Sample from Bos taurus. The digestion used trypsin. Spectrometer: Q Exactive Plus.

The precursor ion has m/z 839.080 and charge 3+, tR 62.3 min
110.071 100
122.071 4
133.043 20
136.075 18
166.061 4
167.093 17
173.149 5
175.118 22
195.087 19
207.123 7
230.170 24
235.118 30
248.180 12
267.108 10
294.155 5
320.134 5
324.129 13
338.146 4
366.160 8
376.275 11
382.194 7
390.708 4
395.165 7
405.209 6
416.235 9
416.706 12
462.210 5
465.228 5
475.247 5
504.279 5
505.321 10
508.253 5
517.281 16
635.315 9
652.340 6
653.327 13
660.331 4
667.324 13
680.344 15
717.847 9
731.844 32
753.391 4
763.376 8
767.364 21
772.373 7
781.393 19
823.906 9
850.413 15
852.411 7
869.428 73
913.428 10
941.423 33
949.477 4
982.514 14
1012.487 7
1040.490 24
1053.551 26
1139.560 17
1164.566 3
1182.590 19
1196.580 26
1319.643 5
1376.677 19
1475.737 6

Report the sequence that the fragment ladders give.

Neutral precursor mass: 2514.218 Da, from m/z 839.080 at charge 3+.

Series: y; read from: C-terminus; start: water plus a proton (19.018):
y1 175.118: +156.100 = R
y3 405.209: +230.091 = a gap, perhaps E + T, or M + V
y4 504.279: +99.070 = V
y5 635.315: +131.036 = M
y6 772.373: +137.058 = H
y7 869.428: +97.055 = P
y8 982.514: +113.086 = L/I
y9 1053.551: +71.037 = A
y10 1182.590: +129.039 = E
y11 1319.643: +137.053 = H
y12 1376.677: +57.034 = G
y13 1475.737: +99.060 = V
From the final y ion to the full peptide (MH+): 1039.49 = a gap, not read here

b series | from N-terminus | start H+ (1.007):
b(n) 416.235: +415.228 = a gap, perhaps W, or A + D, or E + G, after taking off the terminal +229.16
b(n) 517.281: +101.046 = T
b(n) 680.344: +163.063 = Y
b(n) 781.393: +101.049 = T
b(n) 941.423: +160.030 = C(+57.02)
b(n) 1040.490: +99.067 = V
b(n) 1139.560: +99.070 = V
b(n) 1196.580: +57.020 = G

So far the sequence reads {415.228}TYTC[Carbamidomethyl]VVGHEALPHMV{230.091}R, with masses in place of the unread parts. Each L may be isoleucine.

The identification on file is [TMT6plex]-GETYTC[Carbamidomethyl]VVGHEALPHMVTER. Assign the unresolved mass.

Gap 415.228 -> [TMT6plex]-GE (415.227)
Gap 230.091 -> TE (230.090)
Peptide mass: 2514.220 Da (calculated).

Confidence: 99%
Fragment matches: 110.071 (H immonium) | 869.428 (y7) | 941.423 (b6) | 731.844 (b11^2+) | 235.118 (int. PH) | 1053.551 (y9) | 1196.580 (b9) | 1040.490 (b7) | 230.170 (tag ion) | 175.118 (y1) | 767.364 (b12^2+) | 133.043 (C(cam) immonium) | 1182.590 (y10) | 1376.677 (y12) | 781.393 (b5) | 195.087 (int. GH) | 136.075 (Y immonium) | 1139.560 (b8) | 167.093 (int. GH-CO) | 517.281 (b3) | 680.344 (b4) | 982.514 (y8) | 667.324 (b10^2+) | 324.129 (int. GHE) | 267.108 (int. HE) | 913.428 (a6) | 823.906 (b13^2+) | 416.235 (b2) | 635.315 (y5) | 763.376 (b5-H2O) | 366.160 (int. PHM) | 207.123 (int. PH-CO) | 395.165 (int. GHEA) | 772.373 (y6) | 405.209 (y3) | 1475.737 (y13) | 1319.643 (y11) | 504.279 (y4) | 465.228 (int. PHMV) | 294.155 (int. VGH) | 320.134 (int. HEA-H2O) | 660.331 (y11^2+) | 338.146 (int. HEA)